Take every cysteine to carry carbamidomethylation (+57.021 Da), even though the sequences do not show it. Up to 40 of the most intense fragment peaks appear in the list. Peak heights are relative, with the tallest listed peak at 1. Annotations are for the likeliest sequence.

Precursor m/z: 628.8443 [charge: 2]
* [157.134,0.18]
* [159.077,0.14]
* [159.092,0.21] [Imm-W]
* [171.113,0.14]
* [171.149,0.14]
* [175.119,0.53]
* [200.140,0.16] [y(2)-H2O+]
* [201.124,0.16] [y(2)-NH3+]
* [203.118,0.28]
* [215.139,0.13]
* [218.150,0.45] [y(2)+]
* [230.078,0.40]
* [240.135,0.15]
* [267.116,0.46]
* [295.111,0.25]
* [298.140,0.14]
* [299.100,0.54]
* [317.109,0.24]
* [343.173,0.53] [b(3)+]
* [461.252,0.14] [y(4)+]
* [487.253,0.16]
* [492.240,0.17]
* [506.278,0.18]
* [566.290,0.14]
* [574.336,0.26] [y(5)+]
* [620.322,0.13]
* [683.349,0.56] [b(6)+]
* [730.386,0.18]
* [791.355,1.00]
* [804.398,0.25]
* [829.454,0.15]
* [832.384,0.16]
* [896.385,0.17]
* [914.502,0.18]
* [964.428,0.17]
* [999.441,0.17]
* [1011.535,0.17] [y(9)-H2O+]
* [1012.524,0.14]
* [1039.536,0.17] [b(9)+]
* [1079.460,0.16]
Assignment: ARDPKDIGWAK
Assignment confidence: probable, 90%
Other candidates: none
Modifications: none
Elemental formula: C56H89N17O16
Calculated monoisotopic mass: 1255.6673 Da
Error: +5.3 ppm
Order not fixed by the main ion series: A1-D3, P4-D6, G8-W9, A10-K11

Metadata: Proteolytic enzyme: trypsin. Spectrometer: Q Exactive.